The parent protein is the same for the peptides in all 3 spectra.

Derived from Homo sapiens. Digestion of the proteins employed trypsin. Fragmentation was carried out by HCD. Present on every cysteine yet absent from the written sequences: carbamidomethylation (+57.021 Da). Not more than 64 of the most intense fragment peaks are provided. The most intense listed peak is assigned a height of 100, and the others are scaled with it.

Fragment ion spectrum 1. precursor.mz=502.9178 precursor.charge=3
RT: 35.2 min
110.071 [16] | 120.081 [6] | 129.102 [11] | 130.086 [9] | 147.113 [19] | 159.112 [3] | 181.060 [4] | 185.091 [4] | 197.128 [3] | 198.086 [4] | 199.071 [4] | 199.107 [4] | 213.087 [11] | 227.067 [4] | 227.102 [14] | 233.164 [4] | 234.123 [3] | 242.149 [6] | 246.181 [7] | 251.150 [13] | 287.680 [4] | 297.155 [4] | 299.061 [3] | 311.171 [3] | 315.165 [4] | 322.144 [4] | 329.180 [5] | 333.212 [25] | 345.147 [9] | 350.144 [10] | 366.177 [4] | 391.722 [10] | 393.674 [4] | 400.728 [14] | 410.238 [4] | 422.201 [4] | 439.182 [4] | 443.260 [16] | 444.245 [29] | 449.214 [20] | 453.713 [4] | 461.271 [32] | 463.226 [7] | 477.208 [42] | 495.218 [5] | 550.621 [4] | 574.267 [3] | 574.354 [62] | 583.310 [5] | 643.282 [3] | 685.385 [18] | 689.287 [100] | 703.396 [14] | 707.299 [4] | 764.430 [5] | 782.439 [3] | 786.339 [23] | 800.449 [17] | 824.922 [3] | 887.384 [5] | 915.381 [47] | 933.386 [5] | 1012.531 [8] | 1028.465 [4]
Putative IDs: {"EDLHPDPEIQSVK": 0.99}
Marked peaks: y1 at 147.113; y2 at 246.181; y3 at 333.212; y4 at 461.271; y5 at 574.354; y5^2+ at 287.680; y6 at 703.396; y7 at 800.449; y7^2+ at 400.728; y9 at 1012.531; b4 at 495.218; b6 at 707.299; b8 at 933.386; y1-18 at 129.102; y1-17 at 130.086; y4-18 at 443.260; y4-17 at 444.245; y6-18 at 685.385; y7-18 at 782.439; y7-18^2+ at 391.722; b2-18 at 227.067; b4-18 at 477.208; b5-18 at 574.267; b6-18 at 689.287; b6-18^2+ at 345.147; b7-18 at 786.339; b7-18^2+ at 393.674; b8-18 at 915.381; b9-18 at 1028.465; internal PD-28 at 185.091; internal PE-28 at 199.107; internal PD at 213.087; internal PE at 227.102; internal IQ at 242.149; internal LH at 251.150; internal QSV-18 at 297.155; internal IQS-18 at 311.171; internal QSV at 315.165; internal IQS at 329.180; internal HPD at 350.144; internal DLH at 366.177; internal PDPE at 439.182; internal DLHP at 463.226; immonium H at 110.071

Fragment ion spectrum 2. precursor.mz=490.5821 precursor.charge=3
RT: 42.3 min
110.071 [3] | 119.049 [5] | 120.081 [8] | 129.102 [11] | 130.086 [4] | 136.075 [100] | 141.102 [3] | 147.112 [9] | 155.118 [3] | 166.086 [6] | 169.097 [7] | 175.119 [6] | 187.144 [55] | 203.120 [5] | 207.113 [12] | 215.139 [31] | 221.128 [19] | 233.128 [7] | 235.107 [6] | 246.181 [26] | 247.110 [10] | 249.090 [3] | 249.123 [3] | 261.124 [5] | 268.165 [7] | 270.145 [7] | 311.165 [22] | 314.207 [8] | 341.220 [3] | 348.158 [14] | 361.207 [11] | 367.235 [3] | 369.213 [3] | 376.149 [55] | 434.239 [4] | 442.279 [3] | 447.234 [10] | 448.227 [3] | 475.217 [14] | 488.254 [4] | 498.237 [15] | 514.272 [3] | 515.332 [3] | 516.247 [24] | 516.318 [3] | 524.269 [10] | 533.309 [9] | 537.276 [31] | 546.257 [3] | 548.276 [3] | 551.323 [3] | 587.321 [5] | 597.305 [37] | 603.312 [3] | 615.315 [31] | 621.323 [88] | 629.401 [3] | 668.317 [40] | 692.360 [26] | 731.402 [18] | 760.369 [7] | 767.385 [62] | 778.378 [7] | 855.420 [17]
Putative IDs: {"VM[Oxidation]TPAVYAPYDVK": 0.99}
Marked peaks: y1 at 147.112; y2 at 246.181; y3 at 361.207; y4 at 524.269; y5 at 621.323; y5^2+ at 311.165; y6 at 692.360; y7 at 855.420; b2 at 247.110; b3 at 348.158; b5 at 516.247; b6 at 615.315; b7 at 778.378; y1-18 at 129.102; y1-17 at 130.086; y5-18 at 603.312; b5-18 at 498.237; b6-18 at 597.305; b7-18 at 760.369; a5 at 488.254; a6 at 587.321; internal PA-28 at 141.102; internal PA at 169.097; internal YA-28 at 207.113; internal PY-28 at 233.128; internal YA at 235.107; internal M[Oxidation]T at 249.090; internal PY at 261.124; internal PAV at 268.165; internal TPA at 270.145; internal TPAV at 369.213; internal PYD at 376.149; internal PYDV at 475.217; immonium Y at 136.075

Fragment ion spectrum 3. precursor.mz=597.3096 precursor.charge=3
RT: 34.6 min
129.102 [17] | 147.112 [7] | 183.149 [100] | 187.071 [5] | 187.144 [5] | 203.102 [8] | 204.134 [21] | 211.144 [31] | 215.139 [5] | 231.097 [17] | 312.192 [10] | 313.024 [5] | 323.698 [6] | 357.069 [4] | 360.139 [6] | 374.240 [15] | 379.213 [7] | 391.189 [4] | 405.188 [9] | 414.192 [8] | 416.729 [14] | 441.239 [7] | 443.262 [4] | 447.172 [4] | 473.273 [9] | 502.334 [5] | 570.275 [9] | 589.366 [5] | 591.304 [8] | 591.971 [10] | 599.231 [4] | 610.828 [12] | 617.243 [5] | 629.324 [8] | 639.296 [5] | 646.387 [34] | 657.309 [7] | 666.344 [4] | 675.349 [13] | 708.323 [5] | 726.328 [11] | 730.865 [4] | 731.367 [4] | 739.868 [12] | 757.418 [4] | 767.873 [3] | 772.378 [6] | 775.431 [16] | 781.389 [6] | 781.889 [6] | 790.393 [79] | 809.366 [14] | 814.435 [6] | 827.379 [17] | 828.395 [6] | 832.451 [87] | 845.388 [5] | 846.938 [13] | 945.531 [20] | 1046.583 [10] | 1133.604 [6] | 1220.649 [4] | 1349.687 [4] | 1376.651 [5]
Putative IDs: {"PITEESSTLGEGSKGIGK": 0.99}
Marked peaks: y1 at 147.112; y2 at 204.134; y4 at 374.240; y5 at 502.334; y6 at 589.366; y7 at 646.387; y7^2+ at 323.698; y8 at 775.431; y9 at 832.451; y9^2+ at 416.729; y10 at 945.531; y10^2+ at 473.273; y11 at 1046.583; y13 at 1220.649; y13^2+ at 610.828; y14 at 1349.687; y14^2+ at 675.349; y15^2+ at 739.868; y16^2+ at 790.393; y17^2+ at 846.938; b2 at 211.144; b3 at 312.192; b5 at 570.275; b6 at 657.309; b8 at 845.388; y1-18 at 129.102; y8-18 at 757.418; y8-18^2+ at 379.213; y9-18 at 814.435; y14-18^2+ at 666.344; y15-18^2+ at 730.865; y16-18^2+ at 781.389; b6-18 at 639.296; b7-18 at 726.328; b8-18 at 827.379; a2 at 183.149; p-18^3+ at 591.304; internal GE at 187.071; internal IT-28 at 187.144; internal TE-28 at 203.102; internal IT at 215.139; internal TE at 231.097; internal TEE at 360.139; internal TEES at 447.172; y15-18^2+ iso1 at 731.367; y16-18^2+ iso1 at 781.889

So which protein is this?
Neural cell adhesion molecule L1-like protein (CHL1, O00533).

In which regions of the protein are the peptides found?
VMTPAVYAPYDVK (772-784), PITEESSTLGEGSKGIGK (1004-1021), EDLHPDPEIQSVK (1117-1129).

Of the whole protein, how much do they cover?
Of the 1208 residues in the protein, the peptides cover 44, or 4%.